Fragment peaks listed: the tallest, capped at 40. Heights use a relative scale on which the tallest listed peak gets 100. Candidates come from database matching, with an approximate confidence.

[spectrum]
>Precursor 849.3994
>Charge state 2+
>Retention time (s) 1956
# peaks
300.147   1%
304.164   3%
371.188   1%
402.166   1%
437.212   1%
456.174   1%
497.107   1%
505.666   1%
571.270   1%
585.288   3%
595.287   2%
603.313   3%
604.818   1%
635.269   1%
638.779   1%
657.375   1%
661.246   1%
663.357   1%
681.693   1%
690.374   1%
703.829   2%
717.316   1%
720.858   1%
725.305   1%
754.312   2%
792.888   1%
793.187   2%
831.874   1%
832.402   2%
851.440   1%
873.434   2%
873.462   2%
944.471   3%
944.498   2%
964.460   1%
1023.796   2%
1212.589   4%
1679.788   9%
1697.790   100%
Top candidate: EGALDHMAQAAALDER [fairly high, 90%]
Monoisotopic mass: 1696.7839 Da
Bond coverage: 7 of 15
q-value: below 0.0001
From protein: histidine kinase (CCNA_03171, A0A0H3CCG2)
Observed mass: 1696.784 Da
Stretches of unproven order: E1-A3, H6-M7, Q9-A11, A12-D14, E15-R16
Ion assignments:
y2	304.164
y5	603.313
y8	873.434
y9	944.471
y11	1212.589
y13++	720.858
b4	371.188
b7	754.312
y3-NH3	402.166
y5-H2O	585.288
parent	1697.790

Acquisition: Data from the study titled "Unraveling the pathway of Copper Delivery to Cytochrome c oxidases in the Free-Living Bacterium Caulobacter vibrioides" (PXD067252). The sample originates from Caulobacter vibrioides NA1000. Sample details: strain: NA1000; material: whole cells. Digestion protease: trypsin. Instrument | timsTOF Pro.